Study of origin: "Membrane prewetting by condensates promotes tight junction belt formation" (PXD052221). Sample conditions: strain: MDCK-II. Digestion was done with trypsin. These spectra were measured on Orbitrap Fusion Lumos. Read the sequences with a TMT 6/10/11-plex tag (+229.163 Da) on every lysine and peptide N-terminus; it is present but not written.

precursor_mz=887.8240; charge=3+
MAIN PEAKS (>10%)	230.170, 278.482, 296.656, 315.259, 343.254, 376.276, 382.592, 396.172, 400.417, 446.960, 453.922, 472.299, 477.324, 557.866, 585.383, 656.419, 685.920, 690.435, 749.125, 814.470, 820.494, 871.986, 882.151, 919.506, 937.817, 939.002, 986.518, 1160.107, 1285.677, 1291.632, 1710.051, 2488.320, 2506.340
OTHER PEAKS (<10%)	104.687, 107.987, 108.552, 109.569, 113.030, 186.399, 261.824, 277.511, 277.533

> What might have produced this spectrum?
* IELAEKLDQEDNDVNTK (0.99)

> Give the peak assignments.
y1: 376.276
y2: 477.324
y4: 690.435
y6: 919.506
y9: 1291.632
y12(2+): 939.002
y16(2+): 1160.107
b1: 343.254
b2: 472.299
b3: 585.383
b4: 656.419
b8(2+): 685.920
b10(2+): 814.470
b11(2+): 871.986
b13(2+): 986.518
a1: 315.259
prec-NH3(3+): 882.151
intact tag: 230.170

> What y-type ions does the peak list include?
y1, y2, y4, y6, y9, y12 and y16.

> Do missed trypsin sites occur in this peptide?
n = 1; after K6.

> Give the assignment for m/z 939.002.
What appears at m/z 939.002 is y12(2+), namely the last 12 residues (KLDQEDNDVNTK), charge 2+.

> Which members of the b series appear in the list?
b1, b2, b3, b4, b8, b10, b11 and b13.